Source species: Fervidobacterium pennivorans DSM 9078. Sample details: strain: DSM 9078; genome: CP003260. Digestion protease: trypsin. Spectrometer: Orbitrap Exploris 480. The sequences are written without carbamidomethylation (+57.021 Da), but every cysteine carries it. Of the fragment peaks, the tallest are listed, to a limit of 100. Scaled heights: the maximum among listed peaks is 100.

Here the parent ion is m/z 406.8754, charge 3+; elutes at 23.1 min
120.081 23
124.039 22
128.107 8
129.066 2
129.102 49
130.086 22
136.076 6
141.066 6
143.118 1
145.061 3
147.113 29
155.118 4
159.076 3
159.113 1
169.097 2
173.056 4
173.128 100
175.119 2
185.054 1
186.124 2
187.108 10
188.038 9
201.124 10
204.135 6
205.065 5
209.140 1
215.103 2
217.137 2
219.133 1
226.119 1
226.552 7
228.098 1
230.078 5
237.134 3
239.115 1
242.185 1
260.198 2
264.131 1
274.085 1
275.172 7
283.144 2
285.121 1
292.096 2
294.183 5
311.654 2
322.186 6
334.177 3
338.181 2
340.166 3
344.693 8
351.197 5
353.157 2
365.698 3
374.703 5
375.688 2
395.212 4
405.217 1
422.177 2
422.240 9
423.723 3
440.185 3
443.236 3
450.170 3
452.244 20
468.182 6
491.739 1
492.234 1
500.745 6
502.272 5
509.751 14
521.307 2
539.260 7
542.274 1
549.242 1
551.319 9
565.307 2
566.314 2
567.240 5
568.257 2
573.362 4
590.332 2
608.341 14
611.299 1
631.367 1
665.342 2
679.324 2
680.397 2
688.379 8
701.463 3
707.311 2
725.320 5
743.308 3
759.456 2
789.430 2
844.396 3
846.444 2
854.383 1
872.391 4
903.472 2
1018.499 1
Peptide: TVDGGTHVTGFK
Confidence: 99%
Competing matches: none in contention
Theoretical neutral mass: 1217.6041 Da | Mass error: +0.3 ppm | Backbone bonds with an ion: 10 of 11 | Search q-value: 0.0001 | Protein's organism: Fervidobacterium pennivorans | Observed mass: 1217.604 Da | Residues the ladder does not order: T1-V2
Peak identities:
147.113 y1
294.183 y2
351.197 y3
452.244 y4
551.319 y5
688.379 y6
344.693 y6^2+
789.430 y7
395.212 y7^2+
846.444 y8
423.723 y8^2+
903.472 y9
1018.499 y10
509.751 y10^2+
201.124 b2
129.102 y1-H2O
130.086 y1-NH3
334.177 y3-NH3
443.236 y9-H2O^2+
500.745 y10-H2O^2+
173.128 a2
141.066 int. GT-H2O
145.061 int. DG-CO
159.076 int. GT
173.056 int. DG
187.108 int. VD-CO
209.140 int. HV-CO
215.103 int. VD
230.078 int. DGG
237.134 int. HV
239.115 int. TH
338.181 int. THV
353.157 int. GGTH
405.217 int. VTGF
120.081 imm F
Another precursor seems to contribute: GM[+15.9949]SVFAGK (2+, m/z 406.70): y2 204.135, b2 205.065, y3 275.172, b3 292.096, y4 422.240, y5 521.307, y6 608.341